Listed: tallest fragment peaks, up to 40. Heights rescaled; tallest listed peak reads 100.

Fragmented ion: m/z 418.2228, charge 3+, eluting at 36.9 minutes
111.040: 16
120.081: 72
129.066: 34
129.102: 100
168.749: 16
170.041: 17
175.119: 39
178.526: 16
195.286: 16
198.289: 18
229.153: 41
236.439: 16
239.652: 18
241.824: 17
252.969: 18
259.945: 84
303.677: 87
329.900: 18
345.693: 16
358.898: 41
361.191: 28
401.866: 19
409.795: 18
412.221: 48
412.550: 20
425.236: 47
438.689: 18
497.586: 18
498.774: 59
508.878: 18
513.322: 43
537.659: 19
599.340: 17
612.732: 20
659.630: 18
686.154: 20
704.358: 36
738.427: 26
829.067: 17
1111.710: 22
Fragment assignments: 120.081 immonium F, 175.119 y1, 303.677 y4^2, 361.191 y5^2, 412.221 precursor-H2O^3, 412.550 precursor-NH3^3, 425.236 y6^2, 498.774 y7^2, 704.358 y5-NH3
Leading candidate: QQFKDFQRR
Probability: 0.99
Modified residues: none
Elemental formula: C55H85N19O15
Calculated mass: 1251.6473 Da
Precursor mass error: -0.5 ppm
Intensity explained: 35%
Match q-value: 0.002

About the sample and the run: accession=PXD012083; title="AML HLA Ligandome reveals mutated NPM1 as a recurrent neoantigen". The sample was prepared from Homo sapiens. The sample: material: peripheral blood mononuclear cells; clinical group: acute myeloid leukemia; extract: HLA-bound peptides (immunoprecipitation). These peptides were analyzed without prior protease digestion. Fragmented using HCD.